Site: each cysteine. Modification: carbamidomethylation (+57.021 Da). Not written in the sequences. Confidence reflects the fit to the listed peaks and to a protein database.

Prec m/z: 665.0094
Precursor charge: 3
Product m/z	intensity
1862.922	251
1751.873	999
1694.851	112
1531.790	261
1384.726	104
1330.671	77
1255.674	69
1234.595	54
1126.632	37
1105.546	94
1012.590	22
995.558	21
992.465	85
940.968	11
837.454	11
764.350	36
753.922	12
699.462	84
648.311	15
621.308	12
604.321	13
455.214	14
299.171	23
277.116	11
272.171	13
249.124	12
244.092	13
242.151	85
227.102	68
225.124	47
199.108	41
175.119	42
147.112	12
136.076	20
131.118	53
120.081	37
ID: LQGYFEENPTDLAALRR - 99%
Chemical formula: C88H137N25O28
Monoisotopic mass: 1992.0065 Da
Precursor error: -0.1 ppm
Backbone bonds with an ion: 9 of 16
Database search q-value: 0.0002
Neutral mass: 1992.006 Da
Stretches of unproven order: L1-Q2, P9-D11, L12-R16
Matched peaks: {"y1": 175.119, "y6": 699.462, "y9": 1012.590, "y10": 1126.632, "y11": 1255.674, "y12": 1384.726, "y13": 1531.790, "y14": 1694.851, "y15": 1751.873, "b2": 242.151, "b3": 299.171, "y9-NH3": 995.558, "b2-NH3": 225.124, "int PT": 199.108, "int EN": 244.092, "int FE-CO": 249.124, "int FE": 277.116, "imm. F": 120.081, "imm. Y": 136.076}

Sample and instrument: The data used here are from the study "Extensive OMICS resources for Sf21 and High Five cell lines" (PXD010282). The study's record names Spodoptera frugiperda and Trichoplusia ni. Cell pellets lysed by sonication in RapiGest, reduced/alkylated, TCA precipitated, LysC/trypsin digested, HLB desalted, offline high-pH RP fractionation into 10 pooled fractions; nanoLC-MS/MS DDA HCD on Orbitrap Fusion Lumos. Sample conditions: strain: High Five; material: cells; extract: tryptic peptides, high pH reversed-phase prefractionated; method: MaxQuant Andromeda peak list, HCD FTMS. Enzyme: trypsin. Charge deconvolution was applied to those fragments whose charge was readable.